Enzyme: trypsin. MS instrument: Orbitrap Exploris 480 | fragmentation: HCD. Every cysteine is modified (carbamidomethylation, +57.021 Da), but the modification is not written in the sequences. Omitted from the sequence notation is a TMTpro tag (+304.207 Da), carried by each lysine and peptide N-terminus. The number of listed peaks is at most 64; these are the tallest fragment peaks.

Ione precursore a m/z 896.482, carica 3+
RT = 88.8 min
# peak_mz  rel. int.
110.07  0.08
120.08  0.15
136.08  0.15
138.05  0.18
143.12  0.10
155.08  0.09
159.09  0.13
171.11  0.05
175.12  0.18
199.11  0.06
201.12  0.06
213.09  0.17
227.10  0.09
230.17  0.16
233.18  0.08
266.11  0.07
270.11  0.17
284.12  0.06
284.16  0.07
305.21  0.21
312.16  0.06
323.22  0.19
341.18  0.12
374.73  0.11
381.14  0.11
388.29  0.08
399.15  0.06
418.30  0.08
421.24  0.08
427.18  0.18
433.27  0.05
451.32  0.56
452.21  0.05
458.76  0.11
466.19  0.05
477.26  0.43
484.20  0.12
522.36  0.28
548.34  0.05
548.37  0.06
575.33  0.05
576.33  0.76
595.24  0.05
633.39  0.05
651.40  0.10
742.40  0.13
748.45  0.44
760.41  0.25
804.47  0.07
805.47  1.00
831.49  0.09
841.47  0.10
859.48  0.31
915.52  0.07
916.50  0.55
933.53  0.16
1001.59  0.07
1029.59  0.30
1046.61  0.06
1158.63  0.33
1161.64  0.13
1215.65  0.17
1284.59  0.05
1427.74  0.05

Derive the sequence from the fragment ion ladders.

Precursor m/z 896.482 at 3+ works out to 2686.424 Da neutral mass.

The y series goes from the C-terminus, and its starting value is water plus a proton (19.018):
y1 451.32: +432.30 = K(+304.21)
y2 522.36: +71.04 = A
y3 651.40: +129.04 = E
y4 748.45: +97.05 = P
y5 805.47: +57.02 = G
y6 933.53: +128.06 = Q
y7 1046.61: +113.08 = L/I
y8 1161.64: +115.03 = D
Beyond the last y ion, up to the whole peptide (MH+): 1525.79 = a gap (residues unknown)

b series | from N-terminus | start H+ (1.007):
b2 477.26: +476.25 = possibly D + G, after taking off the terminal +304.21 (order not shown)
b3 576.33: +99.07 = V
b5 760.41: +184.08 = possibly P + S (order not shown)
b6 859.48: +99.07 = V
b7 916.50: +57.02 = G
b8 1029.59: +113.09 = L/I
b9 1158.63: +129.04 = E
b10 1215.65: +57.02 = G
b12 1427.74: +212.09 = possibly D + P (order not shown)

b 1427.74 plus y 1161.64 differs from the neutral mass plus two protons by 99.06 = V

Partial sequence: <476.25>V<184.08>VGLEG<212.09>VDLQGPEAK. Read L as L or I.

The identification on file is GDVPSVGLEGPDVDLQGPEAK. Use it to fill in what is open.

476.25: (+304.21)-GD, 476.256 by calculation
184.08: PS, 184.085 by calculation
212.09: PD, 212.080 by calculation
Its calculated mass is 2686.431 Da, and the precursor gives 2686.424.

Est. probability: 0.99
Annotation:
internal GL-28	143.12
internal GP	155.08
internal GL	171.11
internal PE-28	199.11
internal PD	213.09
internal PE	227.10
internal EGP-18	266.11
internal GPD	270.11
internal EGP	284.12
internal VPS	284.16
whole tag	305.21
internal DVP	312.16
internal PSVG	341.18
y4^2	374.73
internal EGPD	399.15
internal PDVD	427.18
y1	451.32
y6-17^2	458.76
b2	477.26
y2	522.36
a3	548.34
b3	576.33
y3-18	633.39
y3	651.40
b5-18	742.40
y4	748.45
b5	760.41
y5	805.47
a6	831.49
b6-18	841.47
b6	859.48
y6-18	915.52
b7	916.50
y6	933.53
a8	1001.59
b8	1029.59
y7	1046.61
b9	1158.63
y8	1161.64
b10	1215.65
b12	1427.74